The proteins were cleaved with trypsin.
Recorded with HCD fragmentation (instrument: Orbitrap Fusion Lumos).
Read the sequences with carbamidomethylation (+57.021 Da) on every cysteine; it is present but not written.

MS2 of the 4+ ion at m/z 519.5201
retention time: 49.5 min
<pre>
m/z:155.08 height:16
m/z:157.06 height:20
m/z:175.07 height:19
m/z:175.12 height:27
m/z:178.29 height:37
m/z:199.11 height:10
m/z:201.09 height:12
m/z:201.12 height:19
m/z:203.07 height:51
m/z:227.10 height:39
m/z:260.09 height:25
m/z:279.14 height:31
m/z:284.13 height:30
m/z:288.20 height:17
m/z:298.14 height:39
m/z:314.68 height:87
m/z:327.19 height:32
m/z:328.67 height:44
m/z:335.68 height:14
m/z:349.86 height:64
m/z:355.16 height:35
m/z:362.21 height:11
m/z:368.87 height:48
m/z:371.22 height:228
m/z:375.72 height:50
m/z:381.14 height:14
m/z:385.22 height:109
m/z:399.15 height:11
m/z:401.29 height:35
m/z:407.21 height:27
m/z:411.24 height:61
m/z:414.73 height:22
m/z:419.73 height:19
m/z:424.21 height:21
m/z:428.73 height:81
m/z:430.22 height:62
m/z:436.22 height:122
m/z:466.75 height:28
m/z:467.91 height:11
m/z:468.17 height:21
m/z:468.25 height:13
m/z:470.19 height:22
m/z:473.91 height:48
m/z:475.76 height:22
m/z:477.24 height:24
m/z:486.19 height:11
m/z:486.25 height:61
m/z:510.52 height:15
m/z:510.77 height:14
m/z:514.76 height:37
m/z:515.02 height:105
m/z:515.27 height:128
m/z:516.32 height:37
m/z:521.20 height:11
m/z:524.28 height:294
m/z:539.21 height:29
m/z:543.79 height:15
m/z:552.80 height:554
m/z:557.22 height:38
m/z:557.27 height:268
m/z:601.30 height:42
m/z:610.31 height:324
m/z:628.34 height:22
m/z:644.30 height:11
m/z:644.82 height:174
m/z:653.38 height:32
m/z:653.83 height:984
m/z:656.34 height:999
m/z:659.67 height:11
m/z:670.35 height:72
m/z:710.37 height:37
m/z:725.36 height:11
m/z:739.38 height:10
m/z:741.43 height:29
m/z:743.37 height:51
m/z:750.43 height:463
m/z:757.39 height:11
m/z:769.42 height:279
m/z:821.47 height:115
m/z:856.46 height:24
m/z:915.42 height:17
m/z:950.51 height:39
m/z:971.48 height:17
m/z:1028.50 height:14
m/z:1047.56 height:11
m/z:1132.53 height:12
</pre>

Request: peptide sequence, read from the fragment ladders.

With a charge of 4+, the precursor at m/z 519.5201 amounts to 2074.051 Da as a neutral molecule.

Stepping through the y ions from the C-terminus, beginning from water plus a proton (19.018):
y1 175.12: +156.10 = R
y2 288.20: +113.08 = L/I
y3 401.29: +113.09 = L/I
y4 516.32: +115.03 = D
y5 653.38: +137.06 = H
y6 750.43: +97.05 = P
y7 821.47: +71.04 = A
y8 950.51: +129.04 = E
y9 1047.56: +97.05 = P
Subtracting the last y ion from MH+: 1027.50 = residues left unassigned

b ions read from the N-terminal end; the starting point is a proton (1.007):
b ion 557.27: +556.26 = residues left unassigned
b ion 656.34: +99.07 = V
b ion 769.42: +113.08 = L/I
b ion 856.46: +87.04 = S
b ion 971.48: +115.02 = D
b ion 1028.50: +57.02 = G

Together the steps give [gap 556.26]VLSDGPEAPHDLLR, with each open stretch written as its mass. L = Leu or Ile.

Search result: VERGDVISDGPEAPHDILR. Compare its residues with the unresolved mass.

VERGD accounts for the 556.26 gap (calc. 556.261).
The whole peptide comes to 2074.044 Da, against 2074.051 measured.

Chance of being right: 99%
Fragment annotation:
155.08,int. GP
175.07,int. SD-CO
175.12,y(1)
199.11,int. PE-CO
201.09,int. EA
201.12,a(2)
203.07,int. SD
227.10,int. PE
260.09,int. SDG
279.14,b(5) 2+
284.13,int. GPE
288.20,y(2)
298.14,int. PEA
327.19,y(5) 2+
328.67,b(6) 2+
349.86,y(9) 3+
355.16,int. GPEA
368.87,y(10) 3+
375.72,y(6) 2+
399.15,int. DGPE
401.29,y(3)
407.21,y(11) 3+
411.24,y(7) 2+
419.73,b(8)-H2O 2+
428.73,b(8) 2+
436.22,y(12) 3+
466.75,y(8)-H2O 2+
473.91,y(13) 3+
475.76,y(8) 2+
477.24,b(9)-H2O 2+
486.25,b(9) 2+
514.76,b(10) 2+
515.02,parent-H2O 4+
515.27,parent-NH3 4+
516.32,y(4)
524.28,y(9) 2+
543.79,y(10)-H2O 2+
552.80,y(10) 2+
557.27,b(5)
601.30,y(11)-H2O 2+
610.31,y(11) 2+
628.34,a(6)
644.82,y(12)-H2O 2+
653.38,y(5)
653.83,y(12) 2+
656.34,b(6)
710.37,y(13) 2+
741.43,a(7)
750.43,y(6)
769.42,b(7)
821.47,y(7)
856.46,b(8)
950.51,y(8)
971.48,b(9)
1028.50,b(10)
1047.56,y(9)